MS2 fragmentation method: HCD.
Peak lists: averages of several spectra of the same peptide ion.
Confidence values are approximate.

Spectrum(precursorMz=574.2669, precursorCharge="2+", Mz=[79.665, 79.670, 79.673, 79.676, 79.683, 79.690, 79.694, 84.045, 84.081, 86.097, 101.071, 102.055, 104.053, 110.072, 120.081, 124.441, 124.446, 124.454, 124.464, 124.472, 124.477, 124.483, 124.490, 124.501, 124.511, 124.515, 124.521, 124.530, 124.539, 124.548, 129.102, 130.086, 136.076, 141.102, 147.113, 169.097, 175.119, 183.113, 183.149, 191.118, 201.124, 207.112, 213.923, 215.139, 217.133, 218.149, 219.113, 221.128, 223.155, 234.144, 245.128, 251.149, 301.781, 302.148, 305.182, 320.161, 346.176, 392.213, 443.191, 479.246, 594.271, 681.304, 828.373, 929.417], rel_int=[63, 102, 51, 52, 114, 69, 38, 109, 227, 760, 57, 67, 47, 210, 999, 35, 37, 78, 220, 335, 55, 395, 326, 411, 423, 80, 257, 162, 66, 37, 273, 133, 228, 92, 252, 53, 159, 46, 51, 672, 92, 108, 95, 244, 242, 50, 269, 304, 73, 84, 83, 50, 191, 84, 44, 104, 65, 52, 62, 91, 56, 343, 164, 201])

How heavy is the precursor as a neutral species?
Neutral mass = 2 × (m/z − 1.00728) = 1146.519 Da.

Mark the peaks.
147.113 -> y1 +K, 234.144 -> y2 +S, 305.182 -> y3 +A, 392.213 -> y4 +S, 479.246 -> y5 +S, 594.271 -> y6 +D, 681.304 -> y7 +S, 828.373 -> y8 +F, 929.417 -> y9 +T, 219.113 -> b2 +AF, 320.161 -> b3 +T, 129.102 -> y1-H2O, 130.086 -> y1-NH3, 302.148 -> b3-H2O, 191.118 -> a2, 84.081 -> imm(K-NH3), 120.081 -> imm(F)

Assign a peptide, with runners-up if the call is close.
AFTFSDSSASK
ID confidence: 99%

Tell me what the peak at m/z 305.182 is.
m/z 305.182, ion y3, the last 3 residues (ASK), charge 1+.

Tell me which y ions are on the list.
y1, y2, y3, y4, y5, y6, y7, y8 and y9.